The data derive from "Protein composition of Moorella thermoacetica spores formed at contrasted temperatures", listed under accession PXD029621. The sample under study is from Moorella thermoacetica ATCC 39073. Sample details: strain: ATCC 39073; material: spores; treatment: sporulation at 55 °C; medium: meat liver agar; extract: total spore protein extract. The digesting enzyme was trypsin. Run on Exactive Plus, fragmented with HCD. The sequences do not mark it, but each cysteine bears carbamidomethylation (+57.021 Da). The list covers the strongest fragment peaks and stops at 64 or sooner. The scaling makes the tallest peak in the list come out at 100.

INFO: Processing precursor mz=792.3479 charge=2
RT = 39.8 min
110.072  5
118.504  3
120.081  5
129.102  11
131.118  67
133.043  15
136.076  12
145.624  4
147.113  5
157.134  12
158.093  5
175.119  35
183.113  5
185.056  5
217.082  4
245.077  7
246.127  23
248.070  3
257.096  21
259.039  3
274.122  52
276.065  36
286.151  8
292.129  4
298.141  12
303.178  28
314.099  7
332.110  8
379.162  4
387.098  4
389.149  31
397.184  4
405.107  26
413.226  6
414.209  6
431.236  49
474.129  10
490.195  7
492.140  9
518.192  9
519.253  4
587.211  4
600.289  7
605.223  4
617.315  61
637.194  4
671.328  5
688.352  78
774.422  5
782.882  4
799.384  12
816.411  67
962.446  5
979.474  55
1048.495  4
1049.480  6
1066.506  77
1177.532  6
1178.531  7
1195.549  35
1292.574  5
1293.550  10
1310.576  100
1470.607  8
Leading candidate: LCDESYQAWQQR
Confidence in the match: 99%
Next best: none
Modifications: only the fixed ones
Molecular formula: C67H98N20O23S
Calculated mass: 1582.6834 Da
Precursor error: -1.4 ppm
Explained intensity: 83%
Bond coverage: 11 of 11
Measured neutral mass: 1582.681 Da
Identified fragments:
y1: 175.119
y2: 303.178
y3: 431.236
y4: 617.315
y5: 688.352
y6: 816.411
y7: 979.474
y8: 1066.506
y9: 1195.549
y10: 1310.576
y11: 1470.607
b2: 274.122
b3: 389.149
b4: 518.192
b5: 605.223
y1-NH3: 158.093
y2-NH3: 286.151
y3-H2O: 413.226
y3-NH3: 414.209
y4-NH3: 600.289
y5-NH3: 671.328
y6-NH3: 799.384
y7-NH3: 962.446
y8-H2O: 1048.495
y8-NH3: 1049.480
y9-H2O: 1177.532
y9-NH3: 1178.531
y10-H2O: 1292.574
y10-NH3: 1293.550
b5-H2O: 587.211
a2: 246.127
a4: 490.195
int(ES): 217.082
int(DE): 245.077
int(CD-CO): 248.070
int(CD): 276.065
int(YQ): 292.129
int(DES-H2O): 314.099
int(DES): 332.110
int(SYQ): 379.162
int(CDE-H2O): 387.098
int(CDE): 405.107
int(CDES): 492.140
imm C(cam): 133.043
imm Y: 136.076